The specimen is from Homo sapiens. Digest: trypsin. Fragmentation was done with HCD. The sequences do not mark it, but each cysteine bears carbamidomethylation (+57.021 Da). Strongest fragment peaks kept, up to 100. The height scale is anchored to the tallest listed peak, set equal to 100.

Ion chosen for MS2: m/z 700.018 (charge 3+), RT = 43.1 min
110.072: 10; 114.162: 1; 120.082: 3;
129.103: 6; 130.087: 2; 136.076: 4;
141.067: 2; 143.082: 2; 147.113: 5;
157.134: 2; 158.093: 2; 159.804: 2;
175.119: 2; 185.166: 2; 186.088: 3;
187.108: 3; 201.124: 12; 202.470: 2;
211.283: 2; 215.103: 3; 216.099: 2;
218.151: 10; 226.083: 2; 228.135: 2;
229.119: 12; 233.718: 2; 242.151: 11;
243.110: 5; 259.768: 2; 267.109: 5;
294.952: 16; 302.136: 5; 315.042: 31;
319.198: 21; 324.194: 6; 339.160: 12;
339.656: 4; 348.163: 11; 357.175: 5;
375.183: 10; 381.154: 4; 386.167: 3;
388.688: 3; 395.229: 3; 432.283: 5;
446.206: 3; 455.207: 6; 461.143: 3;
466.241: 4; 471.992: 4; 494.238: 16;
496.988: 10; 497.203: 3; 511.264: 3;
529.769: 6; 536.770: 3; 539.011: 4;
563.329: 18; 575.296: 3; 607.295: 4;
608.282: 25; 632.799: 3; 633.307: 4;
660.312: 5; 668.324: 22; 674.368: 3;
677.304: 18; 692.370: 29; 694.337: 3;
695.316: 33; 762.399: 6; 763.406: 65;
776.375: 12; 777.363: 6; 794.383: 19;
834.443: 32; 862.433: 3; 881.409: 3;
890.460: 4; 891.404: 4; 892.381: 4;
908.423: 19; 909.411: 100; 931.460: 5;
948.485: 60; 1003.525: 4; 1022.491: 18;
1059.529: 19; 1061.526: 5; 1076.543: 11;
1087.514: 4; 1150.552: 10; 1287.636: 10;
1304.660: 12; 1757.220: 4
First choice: HQ[Deamidated]NLNSVDLQNAAEMLTAK
Confidence: 0.95
Mods: deamidation on Q2
Molecular formula: C87H144N26O32S
Calculated mass: 2097.0161 Da
Explained intensity: 78%
Bond coverage: 17 of 18
Protein match: Rho GTPase-activating protein 29 (ARHGAP29, Q52LW3)
Peak identities: 110.072 = immonium H, 129.103 = y1-H2O+, 130.087 = y1-NH3+, 143.082 = internal-AA, 147.113 = y1+, 158.093 = internal-NA-CO, 186.088 = internal-NA, 187.108 = internal-SV, 201.124 = y2-NH3+, 215.103 = internal-VD, 218.151 = y2+, 228.135 = internal-NL, 229.119 = internal-DL, 242.151 = internal-LQ, 243.110 = internal-QN, 267.109 = b2+, 302.136 = internal-SVD, 319.198 = y3+, 339.160 = b6-H2O++, 348.163 = b6++, 381.154 = b3+, 386.167 = internal-NAAE, 388.688 = b7-H2O++, 432.283 = y4+, 446.206 = b8-H2O++, 455.207 = b8++, 466.241 = a4+, 494.238 = b4+, 529.769 = y10-H2O++, 563.329 = y5+, 608.282 = b5+, 632.799 = b11++, 668.324 = b12++, 677.304 = b6-H2O+, 692.370 = y6+, 694.337 = precursor-NH3+++, 695.316 = b6+, 763.406 = y7+, 776.375 = b7-H2O+, 777.363 = b7-NH3+, 794.383 = b7+, 834.443 = y8+, 881.409 = b16-H2O++, 891.404 = b8-H2O+, 892.381 = b8-NH3+, 909.411 = b8+, 931.460 = y9-NH3+, 948.485 = y9+, 1022.491 = b9+, 1059.529 = y10-NH3+, 1076.543 = y10+, 1150.552 = b10+, 1287.636 = y12-NH3+, 1304.660 = y12+